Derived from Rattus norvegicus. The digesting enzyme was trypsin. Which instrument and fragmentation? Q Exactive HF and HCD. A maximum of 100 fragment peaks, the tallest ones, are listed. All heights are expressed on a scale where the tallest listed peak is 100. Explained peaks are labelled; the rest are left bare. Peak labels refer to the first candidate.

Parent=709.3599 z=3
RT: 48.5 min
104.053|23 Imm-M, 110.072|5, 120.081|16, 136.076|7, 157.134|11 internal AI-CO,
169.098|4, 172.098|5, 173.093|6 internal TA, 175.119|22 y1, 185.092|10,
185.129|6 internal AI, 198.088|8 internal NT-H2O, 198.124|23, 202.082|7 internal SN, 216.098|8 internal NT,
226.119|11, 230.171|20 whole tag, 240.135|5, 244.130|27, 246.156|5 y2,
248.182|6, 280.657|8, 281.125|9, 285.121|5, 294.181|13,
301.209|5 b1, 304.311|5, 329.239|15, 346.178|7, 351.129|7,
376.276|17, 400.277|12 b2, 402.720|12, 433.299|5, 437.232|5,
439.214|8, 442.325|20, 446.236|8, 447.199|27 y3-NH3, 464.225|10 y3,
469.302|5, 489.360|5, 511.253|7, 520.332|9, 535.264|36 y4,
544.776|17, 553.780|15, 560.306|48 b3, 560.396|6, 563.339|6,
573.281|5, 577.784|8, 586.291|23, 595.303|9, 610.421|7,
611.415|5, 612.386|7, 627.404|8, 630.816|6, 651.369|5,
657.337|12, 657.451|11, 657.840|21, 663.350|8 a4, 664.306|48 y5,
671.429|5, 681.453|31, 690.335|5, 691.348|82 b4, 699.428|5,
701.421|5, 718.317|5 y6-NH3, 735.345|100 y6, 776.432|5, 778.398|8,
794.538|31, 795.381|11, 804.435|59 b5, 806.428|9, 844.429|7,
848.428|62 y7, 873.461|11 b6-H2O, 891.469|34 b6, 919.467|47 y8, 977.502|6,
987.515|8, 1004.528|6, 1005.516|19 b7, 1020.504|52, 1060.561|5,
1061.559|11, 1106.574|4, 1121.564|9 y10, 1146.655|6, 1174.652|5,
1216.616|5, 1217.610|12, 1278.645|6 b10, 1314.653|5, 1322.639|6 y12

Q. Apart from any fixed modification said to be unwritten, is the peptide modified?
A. Yes. Reportable: a TMT 6/10/11-plex tag on the N-terminus, carbamidomethylation on C3 and dioxidation on W15.

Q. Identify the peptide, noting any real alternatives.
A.
1. (tmt)-AVC(cam)MLSNTTAIAEAW(diox)AR (90%)

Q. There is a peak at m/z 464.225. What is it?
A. m/z 464.225 is due to y3, that is, the last 3 residues (WAR), charge 1+.

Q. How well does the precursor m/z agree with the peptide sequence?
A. +3.7 ppm, based on a calculated m/z of 709.3572.

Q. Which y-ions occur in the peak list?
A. y1, y2, y3, y4, y5, y6, y7, y8, y10 and y12.